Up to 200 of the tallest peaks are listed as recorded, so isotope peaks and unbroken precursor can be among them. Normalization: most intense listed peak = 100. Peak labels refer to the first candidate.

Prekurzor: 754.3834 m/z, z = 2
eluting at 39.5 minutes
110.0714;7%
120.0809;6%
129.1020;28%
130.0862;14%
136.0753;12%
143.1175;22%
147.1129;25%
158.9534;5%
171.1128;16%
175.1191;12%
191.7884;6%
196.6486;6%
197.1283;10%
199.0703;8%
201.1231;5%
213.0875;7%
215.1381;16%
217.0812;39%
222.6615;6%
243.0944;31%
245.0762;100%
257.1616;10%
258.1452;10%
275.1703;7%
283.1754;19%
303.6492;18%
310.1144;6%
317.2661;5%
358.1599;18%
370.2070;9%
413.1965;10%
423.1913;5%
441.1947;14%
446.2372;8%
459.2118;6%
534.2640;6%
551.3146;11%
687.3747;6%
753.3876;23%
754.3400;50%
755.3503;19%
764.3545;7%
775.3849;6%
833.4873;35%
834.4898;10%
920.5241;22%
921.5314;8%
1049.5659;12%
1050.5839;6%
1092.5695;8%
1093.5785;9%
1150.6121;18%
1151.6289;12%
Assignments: 147.1129 = y_1 +K, 275.1703 = y_2 +Q, 551.3146 = y_4 +YI, 833.4873 = y_6 +PK[Carbamidomethyl], 920.5241 = y_7 +S, 1049.5659 = y_8 +E, 1150.6121 = y_9 +T, 245.0762 = b_2 +DE, 358.1599 = b_3 +L, 459.2118 = b_4 +T, 129.1020 = y_1-H2O, 130.0862 = y_1-NH3, 257.1616 = y_2-H2O, 258.1452 = y_2-NH3, 441.1947 = b_4-H2O, 217.0812 = a_2, 197.1283 = int. LT-H2O, 215.1381 = int. LT, 283.1754 = int. PK[Carbamidomethyl], 370.2070 = int. SPK[Carbamidomethyl], 446.2372 = int. PK[Carbamidomethyl]Y, 136.0753 = imm Y, 834.4898 = y_6 13C, 921.5314 = y_7 13C
Best candidate: DELTESPK[Carbamidomethyl]YIQK, 75%
Neutral mass: 1506.752 Da

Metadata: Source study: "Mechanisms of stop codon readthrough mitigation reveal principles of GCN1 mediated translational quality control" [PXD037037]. Species listed for the study: Caenorhabditis elegans and Homo sapiens. Enzyme used for proteolysis: trypsin. Fragment spectra were generated by HCD and measured on Q Exactive HF.